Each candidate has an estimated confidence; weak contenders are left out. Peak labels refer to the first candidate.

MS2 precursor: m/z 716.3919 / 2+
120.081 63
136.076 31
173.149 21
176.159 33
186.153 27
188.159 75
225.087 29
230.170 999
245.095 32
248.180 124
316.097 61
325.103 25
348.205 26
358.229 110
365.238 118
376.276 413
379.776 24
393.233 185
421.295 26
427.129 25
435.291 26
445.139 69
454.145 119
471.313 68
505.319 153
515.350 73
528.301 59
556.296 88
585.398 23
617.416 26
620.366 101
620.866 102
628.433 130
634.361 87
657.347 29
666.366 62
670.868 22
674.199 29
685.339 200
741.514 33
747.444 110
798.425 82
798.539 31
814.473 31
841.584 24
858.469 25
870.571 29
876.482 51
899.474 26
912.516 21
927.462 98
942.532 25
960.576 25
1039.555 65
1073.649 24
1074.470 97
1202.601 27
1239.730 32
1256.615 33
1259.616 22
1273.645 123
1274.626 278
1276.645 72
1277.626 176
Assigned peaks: 376.276 is y1, 505.319 is y2, 634.361 is y3, 747.444 is y4, 876.482 is y5, 1039.555 is y6, 393.233 is b1, 556.296 is b2, 685.339 is b3, 798.425 is b4, 927.462 is b5, 858.469 is y5-H2O, 365.238 is a1, 528.301 is a2, 657.347 is a3, 899.474 is a5, 136.076 is immonium Y, 230.170 is cleaved tag
Best match: [+229.1629]-YYELEEK[+229.1629], high
Chemical formula: C61[13C]8H104N10[15N]2O20
Mass error: -0.5 ppm
Intensity explained: 51%
Protein: Apolipoprotein B-100 (APOB, P04114)
Species: Homo sapiens
Precursor neutral mass: 1430.769 Da
Stretches of unproven order: none

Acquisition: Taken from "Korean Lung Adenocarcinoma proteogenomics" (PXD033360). The sample was obtained from Homo sapiens. Sample details: material: lung tissue; clinical group: never-smoker lung adenocarcinoma without EGFR or ALK alteration; extract: tryptic peptides, high-pH reversed-phase fraction, global proteome; fraction: 5. Proteins were digested with trypsin. Spectra were recorded on Q Exactive using HCD fragmentation.